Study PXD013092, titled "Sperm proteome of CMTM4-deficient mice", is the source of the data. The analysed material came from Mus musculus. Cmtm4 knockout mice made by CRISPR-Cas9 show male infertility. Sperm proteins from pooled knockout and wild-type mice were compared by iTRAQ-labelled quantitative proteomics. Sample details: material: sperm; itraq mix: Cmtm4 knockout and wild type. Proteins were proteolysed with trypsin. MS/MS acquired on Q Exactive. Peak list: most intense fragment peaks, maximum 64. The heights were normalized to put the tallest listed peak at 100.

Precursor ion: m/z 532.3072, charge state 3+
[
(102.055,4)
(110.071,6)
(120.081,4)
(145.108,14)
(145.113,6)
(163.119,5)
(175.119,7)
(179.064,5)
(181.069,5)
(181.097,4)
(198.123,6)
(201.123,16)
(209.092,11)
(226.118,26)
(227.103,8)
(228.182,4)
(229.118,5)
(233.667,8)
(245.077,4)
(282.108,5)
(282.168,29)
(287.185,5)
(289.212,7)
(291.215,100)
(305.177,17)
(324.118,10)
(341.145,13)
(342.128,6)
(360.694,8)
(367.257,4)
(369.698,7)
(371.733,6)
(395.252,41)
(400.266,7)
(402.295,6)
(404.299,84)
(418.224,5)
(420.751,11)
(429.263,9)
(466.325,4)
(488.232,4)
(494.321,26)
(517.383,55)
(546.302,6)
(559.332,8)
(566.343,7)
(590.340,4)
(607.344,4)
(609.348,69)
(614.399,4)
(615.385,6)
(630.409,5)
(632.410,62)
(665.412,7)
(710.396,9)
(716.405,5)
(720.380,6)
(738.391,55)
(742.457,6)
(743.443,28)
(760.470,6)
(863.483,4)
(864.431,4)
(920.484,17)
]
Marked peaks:
y1: 291.215
y2: 404.299
b4: 609.348
y4: 632.410
y3: 517.383
b5: 738.391
b2: 395.252
b1: 282.168
y5-NH3: 743.443
b3: 494.321
internal PQ: 226.118
b4 2+: 305.177
internal N(deam)L-CO: 201.123
cleaved tag: 145.108
internal PQN(deam): 341.145
internal EP-H2O: 209.092
y6-NH3 2+: 420.751
internal DEP-H2O: 324.118
a5: 710.396
y6 2+: 429.263
internal EP: 227.103
b5-H2O 2+: 360.694
b5 2+: 369.698
H immonium: 110.071
y5: 760.470
y4-NH3: 615.385
b5-H2O: 720.380
internal DEP: 342.128
internal PQ-CO: 198.123
internal N(deam)L: 229.118
b6 2+: 418.224
y4-H2O: 614.399
a3: 466.325
internal DE: 245.077
E immonium: 102.055
a2: 367.257
Plausible peptides:
1) (itraq4)-HLVDEPQN(deam)LIK(itraq4) [secure]
PTMs: an iTRAQ 4-plex tag on the N-terminus, deamidation on N8 and an iTRAQ 4-plex tag on K11
Calculated mass: 1593.8970 Da
Intensity explained: 83%
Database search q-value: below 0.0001